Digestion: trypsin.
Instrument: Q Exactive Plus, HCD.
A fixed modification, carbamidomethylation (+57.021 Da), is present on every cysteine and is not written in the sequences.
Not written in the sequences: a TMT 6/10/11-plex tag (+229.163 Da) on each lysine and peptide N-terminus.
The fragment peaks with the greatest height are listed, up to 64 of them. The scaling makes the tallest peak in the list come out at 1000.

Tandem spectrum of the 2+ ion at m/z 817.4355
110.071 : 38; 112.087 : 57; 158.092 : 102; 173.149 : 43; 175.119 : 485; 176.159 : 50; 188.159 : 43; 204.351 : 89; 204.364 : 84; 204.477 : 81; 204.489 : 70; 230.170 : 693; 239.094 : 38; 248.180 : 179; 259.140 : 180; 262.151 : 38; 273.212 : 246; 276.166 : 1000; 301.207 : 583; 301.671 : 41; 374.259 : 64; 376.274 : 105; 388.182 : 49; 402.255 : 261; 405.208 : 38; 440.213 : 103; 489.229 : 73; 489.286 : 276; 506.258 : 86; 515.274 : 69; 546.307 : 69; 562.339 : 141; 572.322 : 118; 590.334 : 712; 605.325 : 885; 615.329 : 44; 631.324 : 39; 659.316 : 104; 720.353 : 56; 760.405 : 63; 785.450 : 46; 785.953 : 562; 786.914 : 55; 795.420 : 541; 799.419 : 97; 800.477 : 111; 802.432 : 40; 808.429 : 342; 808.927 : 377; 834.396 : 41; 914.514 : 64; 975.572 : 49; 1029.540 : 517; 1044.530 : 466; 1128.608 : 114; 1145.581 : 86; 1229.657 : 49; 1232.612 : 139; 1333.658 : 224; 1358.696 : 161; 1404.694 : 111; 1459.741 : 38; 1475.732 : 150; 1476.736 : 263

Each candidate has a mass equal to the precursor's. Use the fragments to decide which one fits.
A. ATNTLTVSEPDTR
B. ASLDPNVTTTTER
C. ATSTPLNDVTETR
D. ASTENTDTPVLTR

The answer is C. Matched b and y ion counts: 8 for A, 8 for B, 22 for C and 8 for D.

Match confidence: near certain
Assignments: 112.087 immonium R-NH3, 158.092 y1-NH3, 175.119 y1, 230.170 whole tag, 259.140 y2-NH3, 273.212 a1, 276.166 y2, 301.207 b1, 374.259 a2, 388.182 y3-NH3, 402.255 b2, 405.208 y3, 440.213 PLND internal, 489.229 y4-NH3, 489.286 b3, 506.258 y4, 562.339 a4, 572.322 b4-H2O, 590.334 b4, 605.325 y5, 720.353 y6, 800.477 b6, 808.429 parent-H2O²⁺, 808.927 parent-NH3²⁺, 834.396 y7, 914.514 b7, 1029.540 b8, 1044.530 y9, 1128.608 b9, 1145.581 y10, 1229.657 b10, 1232.612 y11, 1333.658 y12, 1358.696 b11, 1459.741 b12